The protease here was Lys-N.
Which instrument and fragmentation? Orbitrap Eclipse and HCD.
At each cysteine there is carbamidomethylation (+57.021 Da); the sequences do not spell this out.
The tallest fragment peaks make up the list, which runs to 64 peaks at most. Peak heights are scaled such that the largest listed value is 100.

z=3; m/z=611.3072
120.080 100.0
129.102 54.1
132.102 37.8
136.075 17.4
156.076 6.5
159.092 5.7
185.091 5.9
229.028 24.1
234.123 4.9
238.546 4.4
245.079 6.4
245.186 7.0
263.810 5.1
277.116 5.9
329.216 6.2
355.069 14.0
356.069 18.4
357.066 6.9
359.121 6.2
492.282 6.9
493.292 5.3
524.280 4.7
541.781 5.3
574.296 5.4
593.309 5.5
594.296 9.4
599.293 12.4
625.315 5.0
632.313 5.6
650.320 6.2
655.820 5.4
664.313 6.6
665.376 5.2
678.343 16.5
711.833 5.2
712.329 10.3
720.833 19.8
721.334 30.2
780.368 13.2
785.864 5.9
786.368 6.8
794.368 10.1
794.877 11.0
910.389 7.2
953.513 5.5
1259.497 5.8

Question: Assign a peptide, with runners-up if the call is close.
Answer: KSIYGEKFEDENFIL
Confidence: 99%
Other contenders: none in contention

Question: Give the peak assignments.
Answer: immonium F at 120.080, y1 at 132.102, immonium Y at 136.075, int. ED at 245.079, y2 at 245.186, int. FE at 277.116, b3 at 329.216, int. DEN at 359.121, b4 at 492.282, b9(2+) at 541.781, b10(2+) at 599.293, b6 at 678.343, b12-18(2+) at 711.833, b12-17(2+) at 712.329, b12(2+) at 720.833, b12(2+) M+1 at 721.334, b13-17(2+) at 785.864, b13-17(2+) M+1 at 786.368, b13(2+) at 794.368, b13(2+) M+1 at 794.877, b8 at 953.513